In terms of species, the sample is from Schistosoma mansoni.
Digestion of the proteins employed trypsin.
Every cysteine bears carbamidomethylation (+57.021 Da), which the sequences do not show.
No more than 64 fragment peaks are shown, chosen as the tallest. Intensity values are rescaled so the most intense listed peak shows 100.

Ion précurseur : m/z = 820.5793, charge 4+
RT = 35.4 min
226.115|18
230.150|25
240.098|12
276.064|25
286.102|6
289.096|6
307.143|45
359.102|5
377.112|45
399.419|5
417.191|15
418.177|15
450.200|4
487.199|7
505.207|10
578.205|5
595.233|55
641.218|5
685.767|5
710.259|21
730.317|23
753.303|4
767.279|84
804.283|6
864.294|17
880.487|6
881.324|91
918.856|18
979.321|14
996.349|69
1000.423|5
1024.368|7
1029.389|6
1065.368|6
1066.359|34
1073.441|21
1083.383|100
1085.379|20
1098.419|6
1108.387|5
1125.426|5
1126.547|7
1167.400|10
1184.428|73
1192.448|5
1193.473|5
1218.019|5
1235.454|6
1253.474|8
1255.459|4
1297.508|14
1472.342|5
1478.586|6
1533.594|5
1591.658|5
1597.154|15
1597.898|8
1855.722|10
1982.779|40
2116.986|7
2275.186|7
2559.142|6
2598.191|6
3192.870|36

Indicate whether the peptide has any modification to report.
No, none to report.

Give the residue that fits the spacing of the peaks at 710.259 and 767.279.
Measured gap 57.020 versus residue mass 57.021: a match to glycine (G).

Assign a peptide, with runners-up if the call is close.
CDTKPQPMDCHYYGTQLTSDNGDCQCK
Assignment confidence: 0.99
Other candidates: none in contention

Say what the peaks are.
1083.383 is y(9), 881.324 is y(7), 767.279 is y(6), 1184.428 is y(10), 996.349 is y(8), 595.233 is y(4), 377.112 is b(3), 307.143 is y(2), 1982.779 is b(16), 1066.359 is y(9)-NH3, 276.064 is b(2), 230.150 is internal TK, 730.317 is b(6), 710.259 is y(5), 1073.441 is b(9), 918.856 is b(15)-H2O++, 864.294 is y(7)-NH3, 417.191 is y(3)-H2O, 418.177 is y(3)-NH3, 1297.508 is y(11), 979.321 is y(8)-NH3, 505.207 is b(4), 1167.400 is y(10)-NH3, 487.199 is b(4)-H2O, 804.283 is internal PMDCHY, 1065.368 is y(9)-H2O, 289.096 is internal CQ, 359.102 is b(3)-H2O, 685.767 is b(11)++, 578.205 is y(4)-NH3, 1533.594 is b(12), 641.218 is internal PMDCH, 450.200 is internal YGTQ

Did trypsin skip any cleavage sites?
Missed cleavages: none.

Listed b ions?
b2, b3, b4, b6, b9, b11, b12 and b16.

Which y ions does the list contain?
y2, y4, y5, y6, y7, y8, y9, y10 and y11.

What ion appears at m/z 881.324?
m/z 881.324, ion y(7), the last 7 residues (NGDCQCK), charge 1+.